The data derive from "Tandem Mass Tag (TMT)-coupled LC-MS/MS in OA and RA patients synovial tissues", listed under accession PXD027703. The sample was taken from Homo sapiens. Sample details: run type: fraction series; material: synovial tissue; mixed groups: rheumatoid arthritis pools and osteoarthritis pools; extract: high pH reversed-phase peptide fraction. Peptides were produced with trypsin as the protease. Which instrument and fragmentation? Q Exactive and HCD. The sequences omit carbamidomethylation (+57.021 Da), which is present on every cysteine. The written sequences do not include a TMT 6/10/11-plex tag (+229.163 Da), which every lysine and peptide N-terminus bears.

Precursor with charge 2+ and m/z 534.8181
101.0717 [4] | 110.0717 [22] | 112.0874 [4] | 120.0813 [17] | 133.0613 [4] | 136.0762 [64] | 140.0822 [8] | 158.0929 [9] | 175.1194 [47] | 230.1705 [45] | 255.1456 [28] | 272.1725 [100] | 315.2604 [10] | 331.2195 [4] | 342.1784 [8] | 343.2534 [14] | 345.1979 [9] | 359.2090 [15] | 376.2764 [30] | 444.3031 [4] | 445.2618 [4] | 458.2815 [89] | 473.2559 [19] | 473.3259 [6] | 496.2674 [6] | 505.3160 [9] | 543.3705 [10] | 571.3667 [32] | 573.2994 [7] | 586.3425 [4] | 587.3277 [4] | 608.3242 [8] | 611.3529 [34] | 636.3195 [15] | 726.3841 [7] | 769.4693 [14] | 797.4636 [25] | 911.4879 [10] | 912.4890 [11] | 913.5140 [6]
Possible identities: {"LDIPEPR": 0.90, "IDIPEPR": 0.10}
Modified residues: only the fixed ones
Elemental formula: C45[13C]4H82N11[15N]O14
Error: +3.6 ppm
Bonds covered: 5 of 6
Observed mass: 1067.622 Da
Fragment assignments (best match):
101.0717 [4] = unassigned | 110.0717 [22] = unassigned | 112.0874 [4] = imm R-NH3 | 120.0813 [17] = unassigned | 133.0613 [4] = unassigned | 136.0762 [64] = unassigned | 140.0822 [8] = unassigned | 158.0929 [9] = y1-NH3 | 175.1194 [47] = y1 | 230.1705 [45] = tag ion | 255.1456 [28] = y2-NH3 | 272.1725 [100] = y2 | 315.2604 [10] = a1 | 331.2195 [4] = unassigned | 342.1784 [8] = unassigned | 343.2534 [14] = b1 | 345.1979 [9] = unassigned | 359.2090 [15] = unassigned | 376.2764 [30] = unassigned | 444.3031 [4] = unassigned | 445.2618 [4] = unassigned | 458.2815 [89] = b2 | 473.2559 [19] = unassigned | 473.3259 [6] = unassigned | 496.2674 [6] = unassigned | 505.3160 [9] = unassigned | 543.3705 [10] = a3 | 571.3667 [32] = b3 | 573.2994 [7] = unassigned | 586.3425 [4] = unassigned | 587.3277 [4] = unassigned | 608.3242 [8] = unassigned | 611.3529 [34] = y5 | 636.3195 [15] = unassigned | 726.3841 [7] = y6 | 769.4693 [14] = a5 | 797.4636 [25] = b5 | 911.4879 [10] = unassigned | 912.4890 [11] = unassigned | 913.5140 [6] = unassigned